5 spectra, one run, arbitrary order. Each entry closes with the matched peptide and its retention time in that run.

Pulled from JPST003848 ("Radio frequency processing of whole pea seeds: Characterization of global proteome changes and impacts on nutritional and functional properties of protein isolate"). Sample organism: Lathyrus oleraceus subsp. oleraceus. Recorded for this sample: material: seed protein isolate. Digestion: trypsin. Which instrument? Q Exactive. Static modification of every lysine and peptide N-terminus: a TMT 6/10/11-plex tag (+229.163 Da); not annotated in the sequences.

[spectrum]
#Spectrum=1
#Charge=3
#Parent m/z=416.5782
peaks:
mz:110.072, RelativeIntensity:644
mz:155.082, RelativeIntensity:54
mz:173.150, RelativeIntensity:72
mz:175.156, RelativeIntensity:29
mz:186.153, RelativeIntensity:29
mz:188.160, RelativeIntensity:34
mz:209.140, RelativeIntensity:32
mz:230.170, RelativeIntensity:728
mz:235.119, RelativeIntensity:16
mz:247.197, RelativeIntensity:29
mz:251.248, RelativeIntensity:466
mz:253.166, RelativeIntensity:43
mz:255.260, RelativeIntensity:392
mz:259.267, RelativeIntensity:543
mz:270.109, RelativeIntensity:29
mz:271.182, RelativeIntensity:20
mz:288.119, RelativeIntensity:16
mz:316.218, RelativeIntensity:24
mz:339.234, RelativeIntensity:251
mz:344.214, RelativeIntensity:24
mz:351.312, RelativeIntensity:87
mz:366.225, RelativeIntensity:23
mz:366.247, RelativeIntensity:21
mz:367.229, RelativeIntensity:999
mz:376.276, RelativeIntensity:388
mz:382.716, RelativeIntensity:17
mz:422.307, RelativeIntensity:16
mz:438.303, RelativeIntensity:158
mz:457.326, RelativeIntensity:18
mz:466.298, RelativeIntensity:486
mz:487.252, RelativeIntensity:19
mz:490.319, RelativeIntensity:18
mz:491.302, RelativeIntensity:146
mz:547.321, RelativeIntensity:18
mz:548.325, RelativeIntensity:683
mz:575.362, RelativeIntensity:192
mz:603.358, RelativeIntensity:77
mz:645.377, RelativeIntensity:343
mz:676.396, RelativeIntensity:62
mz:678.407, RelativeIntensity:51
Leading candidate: HVHPGDK 0.90
Marked peaks: y(1) (376.28) | y(2) (491.30) | y(3) (548.33) | y(4) (645.38) | b(1) (367.23) | b(2) (466.30) | b(3) (603.36) | y(5)-H2O++ (382.72) | a(1) (339.23) | a(2) (438.30) | a(3) (575.36) | int PG (155.08) | int HP (235.12) | int PGD (270.11) | H immonium (110.07) | cleaved tag (230.17)
RT: 4.9 min

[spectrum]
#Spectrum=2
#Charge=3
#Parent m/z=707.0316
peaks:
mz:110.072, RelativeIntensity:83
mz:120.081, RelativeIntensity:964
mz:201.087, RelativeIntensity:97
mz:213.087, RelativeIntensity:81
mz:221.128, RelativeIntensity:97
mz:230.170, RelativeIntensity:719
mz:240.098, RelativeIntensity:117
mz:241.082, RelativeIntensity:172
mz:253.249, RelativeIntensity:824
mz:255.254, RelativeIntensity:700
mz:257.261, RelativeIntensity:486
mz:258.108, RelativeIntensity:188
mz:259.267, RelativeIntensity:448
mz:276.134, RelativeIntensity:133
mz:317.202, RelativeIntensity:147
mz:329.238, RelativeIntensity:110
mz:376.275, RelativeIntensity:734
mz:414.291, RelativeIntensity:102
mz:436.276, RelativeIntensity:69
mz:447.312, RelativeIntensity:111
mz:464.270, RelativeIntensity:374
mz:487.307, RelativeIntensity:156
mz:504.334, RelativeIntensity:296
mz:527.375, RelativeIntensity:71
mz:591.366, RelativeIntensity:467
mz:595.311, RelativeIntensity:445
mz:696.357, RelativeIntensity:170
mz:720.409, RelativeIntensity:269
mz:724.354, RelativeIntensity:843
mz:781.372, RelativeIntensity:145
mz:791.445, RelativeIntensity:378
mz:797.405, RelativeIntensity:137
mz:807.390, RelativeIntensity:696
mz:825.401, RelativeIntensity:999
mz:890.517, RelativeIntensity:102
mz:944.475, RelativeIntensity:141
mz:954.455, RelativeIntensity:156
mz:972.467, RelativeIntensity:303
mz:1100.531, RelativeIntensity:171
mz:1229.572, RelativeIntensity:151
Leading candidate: SFMETFQEVAESQK 0.99
Marked peaks: y(1) (376.28) | y(2) (504.33) | y(3) (591.37) | y(4) (720.41) | y(5) (791.45) | y(6) (890.52) | b(1) (317.20) | b(2) (464.27) | b(3) (595.31) | b(4) (724.35) | b(5) (825.40) | b(6) (972.47) | b(7) (1100.53) | b(8) (1229.57) | y(2)-NH3 (487.31) | b(5)-H2O (807.39) | b(6)-H2O (954.46) | a(2) (436.28) | a(4) (696.36) | a(5) (797.41) | a(6) (944.48) | int AE (201.09) | int QE-H2O (240.10) | int QE (258.11) | int FQ (276.13) | F immonium (120.08) | cleaved tag (230.17)
RT: 71.6 min

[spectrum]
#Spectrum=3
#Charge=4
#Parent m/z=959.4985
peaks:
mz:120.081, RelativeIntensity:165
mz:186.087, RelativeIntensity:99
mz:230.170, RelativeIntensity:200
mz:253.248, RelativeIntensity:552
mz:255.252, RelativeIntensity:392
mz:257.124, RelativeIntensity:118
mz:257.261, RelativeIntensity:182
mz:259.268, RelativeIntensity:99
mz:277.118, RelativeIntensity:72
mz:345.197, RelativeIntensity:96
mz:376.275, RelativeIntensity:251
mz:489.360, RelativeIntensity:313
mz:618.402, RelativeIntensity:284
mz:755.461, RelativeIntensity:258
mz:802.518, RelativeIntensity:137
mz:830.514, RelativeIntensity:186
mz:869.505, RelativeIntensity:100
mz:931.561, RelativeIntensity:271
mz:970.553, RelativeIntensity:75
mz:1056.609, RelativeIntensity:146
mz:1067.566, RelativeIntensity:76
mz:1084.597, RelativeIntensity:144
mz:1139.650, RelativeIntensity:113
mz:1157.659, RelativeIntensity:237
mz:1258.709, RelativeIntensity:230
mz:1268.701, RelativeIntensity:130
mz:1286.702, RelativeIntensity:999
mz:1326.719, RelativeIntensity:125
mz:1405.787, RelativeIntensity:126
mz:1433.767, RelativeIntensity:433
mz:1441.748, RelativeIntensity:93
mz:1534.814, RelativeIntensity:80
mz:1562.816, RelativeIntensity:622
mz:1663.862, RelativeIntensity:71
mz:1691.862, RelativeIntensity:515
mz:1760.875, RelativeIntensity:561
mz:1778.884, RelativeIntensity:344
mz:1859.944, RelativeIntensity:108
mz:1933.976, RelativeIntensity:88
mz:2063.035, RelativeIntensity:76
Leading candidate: DKGAEPTEFEESVGQALFDLENTNHELK 0.98
Marked peaks: y(1) (376.28) | y(2) (489.36) | y(3) (618.40) | y(4) (755.46) | y(5) (869.51) | y(6) (970.55) | y(7) (1084.60) | y(9) (1326.72) | y(10) (1441.75) | b(1) (345.20) | b(4) (830.51) | b(6) (1056.61) | b(7) (1157.66) | b(8) (1286.70) | b(9) (1433.77) | b(10) (1562.82) | b(11) (1691.86) | b(12) (1778.88) | b(15) (2063.04) | y(7)-NH3 (1067.57) | b(7)-H2O (1139.65) | b(12)-H2O (1760.88) | b(13)-H2O (1859.94) | a(4) (802.52) | a(8) (1258.71) | a(10) (1534.81) | a(11) (1663.86) | int GQ (186.09) | int GQA (257.12) | int EF (277.12) | F immonium (120.08) | cleaved tag (230.17)
RT: 78.5 min

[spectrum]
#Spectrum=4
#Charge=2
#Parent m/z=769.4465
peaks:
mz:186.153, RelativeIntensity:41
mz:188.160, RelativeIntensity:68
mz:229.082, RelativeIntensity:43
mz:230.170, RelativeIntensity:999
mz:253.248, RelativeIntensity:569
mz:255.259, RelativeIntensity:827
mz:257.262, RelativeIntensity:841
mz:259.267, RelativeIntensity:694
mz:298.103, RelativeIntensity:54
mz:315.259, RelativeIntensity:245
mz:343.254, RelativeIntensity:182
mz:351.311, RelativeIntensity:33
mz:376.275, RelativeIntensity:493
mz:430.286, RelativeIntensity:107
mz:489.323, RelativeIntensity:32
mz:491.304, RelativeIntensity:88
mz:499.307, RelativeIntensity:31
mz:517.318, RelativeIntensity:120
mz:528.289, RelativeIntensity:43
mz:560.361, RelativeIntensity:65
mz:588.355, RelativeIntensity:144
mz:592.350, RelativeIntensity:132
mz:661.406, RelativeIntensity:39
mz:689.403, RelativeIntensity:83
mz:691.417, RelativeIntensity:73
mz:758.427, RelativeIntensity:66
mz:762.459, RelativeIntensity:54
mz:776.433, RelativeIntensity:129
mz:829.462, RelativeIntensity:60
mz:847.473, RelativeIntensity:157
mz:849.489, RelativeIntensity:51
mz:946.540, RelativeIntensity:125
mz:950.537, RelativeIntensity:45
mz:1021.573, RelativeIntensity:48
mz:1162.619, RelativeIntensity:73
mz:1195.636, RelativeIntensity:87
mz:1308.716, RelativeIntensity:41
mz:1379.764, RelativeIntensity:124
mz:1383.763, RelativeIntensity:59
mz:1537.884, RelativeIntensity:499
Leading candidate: ISSATSAVTDK 0.99
Marked peaks: y(1) (376.28) | y(2) (491.30) | y(3) (592.35) | y(4) (691.42) | y(5) (762.46) | y(6) (849.49) | y(7) (950.54) | y(8) (1021.57) | y(10) (1195.64) | b(1) (343.25) | b(2) (430.29) | b(3) (517.32) | b(4) (588.36) | b(5) (689.40) | b(6) (776.43) | b(7) (847.47) | b(8) (946.54) | b(10) (1162.62) | b(3)-H2O (499.31) | b(6)-H2O (758.43) | b(7)-H2O (829.46) | a(1) (315.26) | a(3) (489.32) | a(4) (560.36) | a(5) (661.41) | precursor (1537.88) | cleaved tag (230.17)
RT: 43.3 min

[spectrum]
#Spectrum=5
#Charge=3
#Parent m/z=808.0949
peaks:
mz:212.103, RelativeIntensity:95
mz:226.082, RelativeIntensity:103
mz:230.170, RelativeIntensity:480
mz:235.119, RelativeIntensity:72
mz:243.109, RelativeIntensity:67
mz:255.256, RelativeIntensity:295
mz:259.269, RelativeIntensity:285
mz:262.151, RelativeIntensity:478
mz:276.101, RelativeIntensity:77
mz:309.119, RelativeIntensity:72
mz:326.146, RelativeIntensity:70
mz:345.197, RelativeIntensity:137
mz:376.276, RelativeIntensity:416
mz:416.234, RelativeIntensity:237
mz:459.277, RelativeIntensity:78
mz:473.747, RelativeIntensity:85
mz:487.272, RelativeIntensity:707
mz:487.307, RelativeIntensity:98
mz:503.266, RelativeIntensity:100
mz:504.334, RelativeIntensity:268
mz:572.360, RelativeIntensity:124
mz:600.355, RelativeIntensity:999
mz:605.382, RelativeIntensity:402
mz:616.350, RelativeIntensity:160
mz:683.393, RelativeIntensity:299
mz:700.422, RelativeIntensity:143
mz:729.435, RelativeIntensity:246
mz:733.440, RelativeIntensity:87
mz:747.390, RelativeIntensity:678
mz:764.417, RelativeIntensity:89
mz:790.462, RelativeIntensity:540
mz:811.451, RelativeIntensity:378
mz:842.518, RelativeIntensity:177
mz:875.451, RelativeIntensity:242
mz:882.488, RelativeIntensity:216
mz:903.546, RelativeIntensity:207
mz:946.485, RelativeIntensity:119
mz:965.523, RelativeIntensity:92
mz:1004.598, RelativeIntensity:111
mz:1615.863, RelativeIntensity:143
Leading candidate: DAALM(ox)QATENQTLGQTQK 0.99
Marked peaks: y(1) (376.28) | y(2) (504.33) | y(3) (605.38) | y(4) (733.44) | y(5) (790.46) | y(6) (903.55) | y(7) (1004.60) | b(1) (345.20) | b(2) (416.23) | b(3) (487.27) | b(4) (600.36) | b(5) (747.39) | b(6) (875.45) | b(7) (946.49) | y(2)-NH3 (487.31) | b(5)-CH4SO (683.39) | b(6)-CH4SO (811.45) | b(7)-CH4SO (882.49) | a(3) (459.28) | a(4) (572.36) | int NQ (243.11) | int M(ox)Q (276.10) | cleaved tag (230.17)
RT: 46.4 min